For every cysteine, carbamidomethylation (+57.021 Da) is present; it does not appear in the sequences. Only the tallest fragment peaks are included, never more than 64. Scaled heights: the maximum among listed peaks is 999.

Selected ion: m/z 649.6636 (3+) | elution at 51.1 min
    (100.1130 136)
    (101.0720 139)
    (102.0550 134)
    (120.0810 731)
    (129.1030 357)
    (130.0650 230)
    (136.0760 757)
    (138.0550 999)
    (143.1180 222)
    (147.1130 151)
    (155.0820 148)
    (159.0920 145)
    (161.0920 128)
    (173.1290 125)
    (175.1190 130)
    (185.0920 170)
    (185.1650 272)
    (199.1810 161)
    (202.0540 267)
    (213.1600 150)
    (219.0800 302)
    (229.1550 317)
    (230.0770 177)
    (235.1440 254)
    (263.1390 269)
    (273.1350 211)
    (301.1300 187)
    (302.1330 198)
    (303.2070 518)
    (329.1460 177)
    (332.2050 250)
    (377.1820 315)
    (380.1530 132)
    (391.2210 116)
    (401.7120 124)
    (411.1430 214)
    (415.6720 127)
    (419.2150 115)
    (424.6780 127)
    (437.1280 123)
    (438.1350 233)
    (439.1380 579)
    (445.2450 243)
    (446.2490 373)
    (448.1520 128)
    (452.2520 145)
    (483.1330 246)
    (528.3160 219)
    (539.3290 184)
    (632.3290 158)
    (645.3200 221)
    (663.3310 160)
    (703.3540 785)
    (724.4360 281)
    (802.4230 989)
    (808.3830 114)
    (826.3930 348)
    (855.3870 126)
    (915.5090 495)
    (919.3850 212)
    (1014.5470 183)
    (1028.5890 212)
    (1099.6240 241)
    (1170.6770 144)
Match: AM[+15.9949]NDVETAALIVGGHTFGK - very likely, 90%
Precursor mass error: +6.3 ppm
Share of listed intensity explained: 34%
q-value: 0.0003
Protein match: Catalase-peroxidase (katG, P9WIE5)
Species: Mycobacterium tuberculosis
Order not shown by the fragments: A1-M2, N3-D4, V5-T7, G13-H15, T16-G18
Annotated peaks: {"102.06": "imm(E)", "120.08": "imm(F)", "129.10": "y1-H2O", "147.11": "y1", "155.08": "b2-CH4SO", "219.08": "b2", "302.13": "internal ETA", "329.15": "internal NDV", "401.71": "y8^2+", "448.15": "b4", "452.25": "y4", "703.35": "y7", "802.42": "y8", "855.39": "b9-CH4SO", "915.51": "y9", "919.39": "b9", "1028.59": "y10", "1099.62": "y11", "1170.68": "y12"}

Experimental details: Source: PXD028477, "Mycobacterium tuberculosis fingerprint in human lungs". The study's record names Homo sapiens and Mycobacterium tuberculosis H37Rv. Conditions of this sample: material: exhaled breath condensate; extract: total protein, trypsin digest. The protease here was trypsin. The mass spectrometer was Q Exactive HF-X.